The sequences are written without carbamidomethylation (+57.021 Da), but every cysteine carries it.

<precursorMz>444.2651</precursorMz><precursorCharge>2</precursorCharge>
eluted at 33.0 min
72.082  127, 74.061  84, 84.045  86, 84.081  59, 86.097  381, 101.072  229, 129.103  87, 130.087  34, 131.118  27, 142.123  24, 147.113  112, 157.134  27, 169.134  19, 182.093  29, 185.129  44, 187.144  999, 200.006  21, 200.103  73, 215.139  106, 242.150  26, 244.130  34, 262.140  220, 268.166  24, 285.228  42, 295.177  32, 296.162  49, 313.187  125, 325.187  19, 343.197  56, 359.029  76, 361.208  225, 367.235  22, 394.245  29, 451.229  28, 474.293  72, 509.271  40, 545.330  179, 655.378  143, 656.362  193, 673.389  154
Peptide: TLQAIVDK [firm, 99%]
PTMs: none
Chemical formula: C39H70N10O13
Calculated monoisotopic mass: 886.5124 Da
Precursor error: +3.7 ppm
Bonds covered: 6 of 7
Ion assignments:
ion	m/z
V immonium	72.082
a1	74.061
Q-NH3 immonium	84.045
K-NH3 immonium	84.081
L/I immonium	86.097
Q immonium	101.072
y1-H2O	129.103
y1-NH3	130.087
y1	147.113
internal AI-CO	157.134
internal AI	185.129
a2	187.144
internal QA	200.103
b2	215.139
internal LQ	242.150
y2-H2O	244.130
y2	262.140
internal LQA	313.187
b3-H2O	325.187
b3	343.197
y3	361.208
y4	474.293
y5	545.330
y6-H2O	655.378
y6-NH3	656.362
y6	673.389

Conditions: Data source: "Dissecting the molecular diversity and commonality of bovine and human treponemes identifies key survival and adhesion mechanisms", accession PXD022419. Experimental condition: organism: Treponema phagedenis; material: cell pellet. Proteolytic enzyme: trypsin. Instrument = Q Exactive.